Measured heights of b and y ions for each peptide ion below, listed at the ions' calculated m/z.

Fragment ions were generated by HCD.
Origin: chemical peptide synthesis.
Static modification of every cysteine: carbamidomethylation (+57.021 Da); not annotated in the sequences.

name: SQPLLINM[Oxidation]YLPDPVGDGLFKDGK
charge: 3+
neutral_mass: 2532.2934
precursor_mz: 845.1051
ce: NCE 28
| Ion m/z | RA | assignment |
| ---: | ---: | ---: |
| 147.113 | 133 | y1 |
| 204.134 | 234 | y2 |
| 216.098 | 301 | b2 |
| 313.151 | 208 | b3 |
| 319.161 | 101 | y3 |
| 382.719 | 84 | y7++ |
| 426.235 | 249 | b4 |
| 447.256 | 112 | y4 |
| 539.319 | 390 | b5 |
| 566.803 | 999 | y11++ |
| 594.325 | 154 | y5 |
| 652.403 | 164 | b6 |
| 672.843 | 856 | y13++ |
| 729.385 | 189 | y14++ |
| 764.430 | 294 | y7 |
| 884.435 | 201 | y16++ |
| 913.481 | 171 | b8 |
| 936.479 | 522 | y9 |
| 941.456 | 499 | y17++ |
| 997.998 | 479 | y18++ |
| 1054.540 | 326 | y19++ |
| 1076.544 | 220 | b9 |
| 1111.082 | 191 | y20++ |
| 1132.600 | 496 | y11 |
| 1159.609 | 631 | y21++ |
| 1189.629 | 148 | b10 |
| 1344.679 | 638 | y13 |

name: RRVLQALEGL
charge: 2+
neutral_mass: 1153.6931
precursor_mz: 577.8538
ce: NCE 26
| Ion m/z | RA | assignment |
| ---: | ---: | ---: |
| 132.102 | 49 | y1 |
| 189.123 | 69 | y2 |
| 313.210 | 29 | b2 |
| 327.214 | 42 | b5++ |
| 362.732 | 79 | b6++ |
| 419.275 | 175 | b7++ |
| 483.796 | 999 | b8++ |
| 512.307 | 172 | b9++ |
| 966.584 | 45 | b8 |

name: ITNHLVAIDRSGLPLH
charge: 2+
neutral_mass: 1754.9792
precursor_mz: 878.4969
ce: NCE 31
| Ion m/z | RA | assignment |
| ---: | ---: | ---: |
| 156.077 | 999 | y1 |
| 269.161 | 75 | y2 |
| 366.214 | 459 | y3 |
| 466.241 | 354 | b4 |
| 579.325 | 308 | b5 |
| 678.393 | 206 | b6 |
| 695.894 | 118 | b13++ |
| 714.410 | 98 | y13++ |
| 744.420 | 89 | b14++ |
| 749.430 | 107 | b7 |
| 771.431 | 75 | y14++ |
| 779.452 | 153 | y7 |
| 800.962 | 152 | b15++ |
| 894.479 | 170 | y8 |
| 1007.563 | 123 | y9 |
| 1078.600 | 445 | y10 |
| 1177.669 | 536 | y11 |
| 1290.753 | 247 | y12 |
| 1390.780 | 208 | b13 |
| 1600.917 | 88 | b15 |

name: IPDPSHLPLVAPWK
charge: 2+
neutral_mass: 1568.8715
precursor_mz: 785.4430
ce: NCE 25
| Ion m/z | RA | assignment |
| ---: | ---: | ---: |
| 147.113 | 108 | y1 |
| 211.144 | 92 | b2 |
| 326.171 | 185 | b3 |
| 333.192 | 66 | y2 |
| 423.224 | 24 | b4 |
| 430.245 | 797 | y3 |
| 501.282 | 354 | y4 |
| 510.256 | 25 | b5 |
| 530.819 | 47 | y9++ |
| 570.824 | 31 | b11++ |
| 600.350 | 62 | y5 |
| 622.861 | 756 | y11++ |
| 647.315 | 167 | b6 |
| 680.375 | 392 | y12++ |
| 712.390 | 32 | b13++ |
| 728.901 | 999 | y13++ |
| 760.399 | 363 | b7 |
| 810.487 | 523 | y7 |
| 923.571 | 126 | y8 |
| 970.536 | 58 | b9 |
| 1060.630 | 53 | y9 |
| 1069.604 | 228 | b10 |
| 1140.641 | 535 | b11 |
| 1147.662 | 48 | y10 |
| 1244.715 | 205 | y11 |
| 1359.742 | 117 | y12 |
| 1423.773 | 60 | b13 |
| 1456.795 | 42 | y13 |

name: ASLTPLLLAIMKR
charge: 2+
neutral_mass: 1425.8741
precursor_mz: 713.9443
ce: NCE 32
| Ion m/z | RA | assignment |
| ---: | ---: | ---: |
| 159.076 | 86 | b2 |
| 175.119 | 159 | y1 |
| 272.160 | 55 | b3 |
| 373.208 | 189 | b4 |
| 527.844 | 495 | y9++ |
| 578.368 | 81 | y10++ |
| 618.376 | 192 | y5 |
| 731.460 | 217 | y6 |
| 844.544 | 206 | y7 |
| 957.628 | 100 | y8 |
| 1054.681 | 999 | y9 |
| 1155.728 | 74 | y10 |